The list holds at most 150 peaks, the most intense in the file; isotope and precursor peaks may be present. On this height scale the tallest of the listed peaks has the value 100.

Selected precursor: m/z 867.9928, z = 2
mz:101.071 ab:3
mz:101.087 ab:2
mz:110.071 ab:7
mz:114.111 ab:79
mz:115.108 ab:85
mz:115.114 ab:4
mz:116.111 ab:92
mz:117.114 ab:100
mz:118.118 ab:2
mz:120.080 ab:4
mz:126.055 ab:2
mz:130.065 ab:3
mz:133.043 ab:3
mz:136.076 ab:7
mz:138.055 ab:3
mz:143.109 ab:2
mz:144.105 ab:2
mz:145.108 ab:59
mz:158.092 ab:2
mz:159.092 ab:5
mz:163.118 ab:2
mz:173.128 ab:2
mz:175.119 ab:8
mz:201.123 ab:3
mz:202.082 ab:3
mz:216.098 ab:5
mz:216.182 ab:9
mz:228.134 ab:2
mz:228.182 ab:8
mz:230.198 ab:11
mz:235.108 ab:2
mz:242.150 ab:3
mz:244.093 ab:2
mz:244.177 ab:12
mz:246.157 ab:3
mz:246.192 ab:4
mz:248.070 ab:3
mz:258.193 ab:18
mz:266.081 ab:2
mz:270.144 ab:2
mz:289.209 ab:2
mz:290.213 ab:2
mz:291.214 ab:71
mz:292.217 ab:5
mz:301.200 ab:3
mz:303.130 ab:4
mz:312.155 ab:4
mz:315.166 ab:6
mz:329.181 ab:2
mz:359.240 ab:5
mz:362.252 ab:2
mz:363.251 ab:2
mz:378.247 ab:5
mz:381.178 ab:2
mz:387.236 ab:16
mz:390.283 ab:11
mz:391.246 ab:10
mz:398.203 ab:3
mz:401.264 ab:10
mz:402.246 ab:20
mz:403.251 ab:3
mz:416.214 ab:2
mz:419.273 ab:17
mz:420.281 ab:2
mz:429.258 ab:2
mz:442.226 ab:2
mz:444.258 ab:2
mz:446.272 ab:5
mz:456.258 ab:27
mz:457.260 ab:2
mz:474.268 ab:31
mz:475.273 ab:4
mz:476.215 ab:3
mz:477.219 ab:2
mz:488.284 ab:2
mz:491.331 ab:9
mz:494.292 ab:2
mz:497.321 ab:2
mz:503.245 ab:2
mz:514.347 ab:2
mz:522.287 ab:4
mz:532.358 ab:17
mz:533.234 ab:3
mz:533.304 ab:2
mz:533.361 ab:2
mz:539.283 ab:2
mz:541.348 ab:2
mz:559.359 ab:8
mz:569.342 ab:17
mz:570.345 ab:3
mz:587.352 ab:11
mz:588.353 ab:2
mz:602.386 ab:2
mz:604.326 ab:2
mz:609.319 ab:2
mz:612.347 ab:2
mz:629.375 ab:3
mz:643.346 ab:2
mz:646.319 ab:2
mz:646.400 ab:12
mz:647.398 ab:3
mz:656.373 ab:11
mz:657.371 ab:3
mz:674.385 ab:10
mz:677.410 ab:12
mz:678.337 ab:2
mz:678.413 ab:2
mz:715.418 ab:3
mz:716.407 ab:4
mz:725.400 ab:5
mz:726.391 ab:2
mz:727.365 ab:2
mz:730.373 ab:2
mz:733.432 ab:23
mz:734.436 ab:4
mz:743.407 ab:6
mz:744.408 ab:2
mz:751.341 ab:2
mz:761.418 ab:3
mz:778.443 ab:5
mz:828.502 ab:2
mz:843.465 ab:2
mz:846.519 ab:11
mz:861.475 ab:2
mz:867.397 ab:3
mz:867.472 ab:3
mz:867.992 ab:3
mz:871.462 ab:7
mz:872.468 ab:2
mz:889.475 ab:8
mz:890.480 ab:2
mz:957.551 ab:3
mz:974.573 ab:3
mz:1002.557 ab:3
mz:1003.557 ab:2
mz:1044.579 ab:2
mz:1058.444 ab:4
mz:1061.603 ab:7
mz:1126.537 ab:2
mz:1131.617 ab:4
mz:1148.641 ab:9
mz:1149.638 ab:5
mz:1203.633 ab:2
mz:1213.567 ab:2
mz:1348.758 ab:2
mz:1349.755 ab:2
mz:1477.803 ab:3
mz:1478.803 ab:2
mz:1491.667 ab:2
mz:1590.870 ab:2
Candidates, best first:
- [iTRAQ4plex]-IESLSSQLSNLQK[iTRAQ4plex]	very strong, 99%
PTMs: an iTRAQ 4-plex tag on the N-terminus and an iTRAQ 4-plex tag on K13 | Mass error: -3.3 ppm | Protein: Lamin-B1 (Lmnb1, P14733) | Protein positions: 301-313 | Species: Mus musculus | Residues the ladder does not order: none
Assignments:
101.071 → Q immonium
114.111 → reporter ion
115.108 → reporter ion
115.114 → reporter ion
116.111 → reporter ion
117.114 → reporter ion
118.118 → reporter ion iso1
145.108 → cleaved tag
173.128 → SL-28 internal
201.123 → SL internal
202.082 → SN internal
216.098 → SQ internal
228.134 → NL internal
230.198 → a1
242.150 → QL internal
258.193 → b1
291.214 → y1
292.217 → y1 iso1
303.130 → SSQ internal
315.166 → LSN internal
329.181 → SQL internal
359.240 → a2
387.236 → b2
401.264 → y2-18
402.246 → y2-17
403.251 → y2-17 iso1
416.214 → LSSQ internal
419.273 → y2
446.272 → a3
456.258 → b3-18
457.260 → b3-18 iso1
474.268 → b3
475.273 → b3 iso1
514.347 → y3-18
532.358 → y3
533.361 → y3 iso1
559.359 → a4
569.342 → b4-18
570.345 → b4-18 iso1
587.352 → b4
588.353 → b4 iso1
629.375 → y4-17
646.400 → y4
647.398 → y4 iso1
656.373 → b5-18
657.371 → b5-18 iso1
674.385 → b5
715.418 → y5-18
716.407 → y5-17
733.432 → y5
734.436 → y5 iso1
743.407 → b6-18
744.408 → b6-18 iso1
761.418 → b6
828.502 → y6-18
846.519 → y6
861.475 → a7
867.992 → precursor^2+
871.462 → b7-18
872.468 → b7-18 iso1
889.475 → b7
890.480 → b7 iso1
957.551 → y7-17
974.573 → y7
1002.557 → b8
1003.557 → b8 iso1
1044.579 → y8-17
1061.603 → y8
1131.617 → y9-17
1148.641 → y9
1149.638 → y9 iso1
1203.633 → b10
1348.758 → y11
1349.755 → y11 iso1
1477.803 → y12
1478.803 → y12 iso1

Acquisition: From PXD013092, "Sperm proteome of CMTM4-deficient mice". The origin of the sample is Mus musculus. Conditions of this sample: material: sperm; itraq mix: Cmtm4 knockout and wild type. Peptides were produced with trypsin as the protease. The instrument in this experiment was Q Exactive.